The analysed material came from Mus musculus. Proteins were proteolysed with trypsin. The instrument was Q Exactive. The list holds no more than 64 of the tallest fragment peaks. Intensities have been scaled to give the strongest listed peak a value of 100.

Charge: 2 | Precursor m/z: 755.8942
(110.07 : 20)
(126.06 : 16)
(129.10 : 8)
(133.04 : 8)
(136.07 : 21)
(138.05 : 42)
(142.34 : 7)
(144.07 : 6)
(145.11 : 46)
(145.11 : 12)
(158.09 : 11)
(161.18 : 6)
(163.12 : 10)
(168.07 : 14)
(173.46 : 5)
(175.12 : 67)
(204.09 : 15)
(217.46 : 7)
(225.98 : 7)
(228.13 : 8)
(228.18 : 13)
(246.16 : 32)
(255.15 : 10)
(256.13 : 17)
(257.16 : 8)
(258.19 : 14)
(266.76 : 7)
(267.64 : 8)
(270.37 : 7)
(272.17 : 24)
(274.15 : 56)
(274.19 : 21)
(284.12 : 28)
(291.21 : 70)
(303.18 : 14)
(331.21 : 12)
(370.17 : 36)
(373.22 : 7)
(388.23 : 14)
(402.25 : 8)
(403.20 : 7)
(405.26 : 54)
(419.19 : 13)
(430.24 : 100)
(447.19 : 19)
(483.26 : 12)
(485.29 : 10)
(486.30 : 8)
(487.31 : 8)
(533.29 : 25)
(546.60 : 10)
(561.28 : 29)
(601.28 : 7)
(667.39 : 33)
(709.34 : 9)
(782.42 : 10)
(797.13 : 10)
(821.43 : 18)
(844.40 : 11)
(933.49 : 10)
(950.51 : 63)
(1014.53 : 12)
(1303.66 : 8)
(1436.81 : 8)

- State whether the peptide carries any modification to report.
  Modified: yes (an iTRAQ 4-plex tag on the N-terminus and an iTRAQ 4-plex tag on K11).

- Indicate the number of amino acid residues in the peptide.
  Length: 11 residues.

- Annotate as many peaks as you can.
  {"imm Y": 136.07, "cleaved tag": 145.11, "a1+": 246.16, "b1+": 274.15, "y1-NH3+": 274.19, "internal PAD": 284.12, "y1+": 291.21, "b2+": 373.22, "y2-NH3+": 388.23, "a3+": 402.25, "y2+": 405.26, "b3+": 430.24, "internal PADY": 447.19, "a4+": 533.29, "b4+": 561.28, "y4+": 667.39, "y5+": 782.42, "b7+": 844.40, "y7-NH3+": 933.49, "y7+": 950.51}

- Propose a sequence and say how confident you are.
  (itraq4)-EVGMPADYVNK(itraq4)
Confidence: 99%

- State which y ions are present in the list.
  y1, y2, y4, y5 and y7.

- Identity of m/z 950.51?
  Peak m/z 950.51 -> y7+: the last 7 residues (PADYVNK), charge 1+.